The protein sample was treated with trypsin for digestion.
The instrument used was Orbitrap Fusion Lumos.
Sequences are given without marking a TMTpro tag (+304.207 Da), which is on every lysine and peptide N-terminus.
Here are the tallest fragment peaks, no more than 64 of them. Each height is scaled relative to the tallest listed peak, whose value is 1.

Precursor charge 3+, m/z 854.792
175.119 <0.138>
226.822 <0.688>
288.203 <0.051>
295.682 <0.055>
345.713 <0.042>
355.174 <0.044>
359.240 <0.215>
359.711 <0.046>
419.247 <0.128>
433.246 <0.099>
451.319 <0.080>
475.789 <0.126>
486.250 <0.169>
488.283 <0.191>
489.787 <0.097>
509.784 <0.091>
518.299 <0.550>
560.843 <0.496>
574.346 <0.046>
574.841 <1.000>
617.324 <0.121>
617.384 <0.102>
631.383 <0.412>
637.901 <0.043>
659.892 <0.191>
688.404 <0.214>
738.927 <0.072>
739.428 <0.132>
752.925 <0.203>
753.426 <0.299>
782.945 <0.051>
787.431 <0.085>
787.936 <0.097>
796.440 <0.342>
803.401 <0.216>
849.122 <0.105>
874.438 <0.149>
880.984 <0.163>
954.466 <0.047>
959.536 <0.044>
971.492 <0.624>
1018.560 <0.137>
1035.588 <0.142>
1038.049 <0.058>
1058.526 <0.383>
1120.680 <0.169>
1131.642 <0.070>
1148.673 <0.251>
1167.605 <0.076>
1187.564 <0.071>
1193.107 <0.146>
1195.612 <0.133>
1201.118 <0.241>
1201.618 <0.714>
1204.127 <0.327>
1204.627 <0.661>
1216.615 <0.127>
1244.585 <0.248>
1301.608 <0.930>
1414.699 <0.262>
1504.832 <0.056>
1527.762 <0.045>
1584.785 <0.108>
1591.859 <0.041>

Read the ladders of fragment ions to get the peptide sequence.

The uncharged mass of the precursor at m/z 854.792 (3+) is 2561.354 Da.

Start at 19.018 (water plus a proton) and follow the y series from the C-terminus:
y1 175.119: +156.101 = R
y2 288.203: +113.084 = L/I
y3 359.240: +71.037 = A
y4 488.283: +129.043 = E
y5 617.324: +129.041 = E
y6 803.401: +186.077 = W
y7 874.438: +71.037 = A
y8 971.492: +97.054 = P
y9 1058.526: +87.034 = S
y10 1187.564: +129.038 = E
y11 1244.585: +57.021 = G
y12 1301.608: +57.023 = G
y13 1414.699: +113.091 = L/I
y15 1584.785: +170.086 = a gap consistent with A + V, or G + L/I
How far from the last y ion to MH+? 977.58 = a stretch of undetermined residues

For the b series, read from the N-terminus and start from a proton (1.007):
b 1035.588: +1034.581 = a stretch of undetermined residues
b 1148.673: +113.085 = L/I
b 1504.832: +356.159 = a stretch of undetermined residues
b 1591.859: +87.027 = S

Joining the ladders at b 1035.588 and y 1584.785: 57.00 = G

Result: <977.58>GLLGGESPAWEEALR, incomplete where a mass is shown. I and L are not distinguished.

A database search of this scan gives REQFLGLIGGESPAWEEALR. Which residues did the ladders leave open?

[TMTpro]-REQFL accounts for the 977.58 gap (calc. 977.562).
Total: 2561.356 Da calculated, 2561.354 Da from the precursor.

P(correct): 0.99
Annotated peaks: 175.119 [y1], 288.203 [y2], 295.682 [b2²⁺], 355.174 [PAW internal], 359.240 [y3], 359.711 [b3²⁺], 433.246 [b4²⁺], 486.250 [y8²⁺], 488.283 [y4], 489.787 [b5²⁺], 509.784 [b6-NH3²⁺], 518.299 [b6²⁺], 574.841 [b7²⁺], 617.324 [y5], 631.383 [b8²⁺], 659.892 [b9²⁺], 688.404 [b10²⁺], 752.925 [b11²⁺], 753.426 [b11²⁺ 13C], 787.431 [b12-H2O²⁺], 787.936 [b12-H2O²⁺ 13C], 796.440 [b12²⁺], 803.401 [y6], 849.122 [p-NH3³⁺], 874.438 [y7], 954.466 [y8-NH3], 971.492 [y8], 1018.560 [b6-NH3], 1035.588 [b6], 1038.049 [b16²⁺], 1058.526 [y9], 1120.680 [a7], 1131.642 [b7-NH3], 1148.673 [b7], 1187.564 [y10], 1244.585 [y11], 1301.608 [y12], 1414.699 [y13], 1504.832 [b11], 1527.762 [y14], 1584.785 [y15], 1591.859 [b12]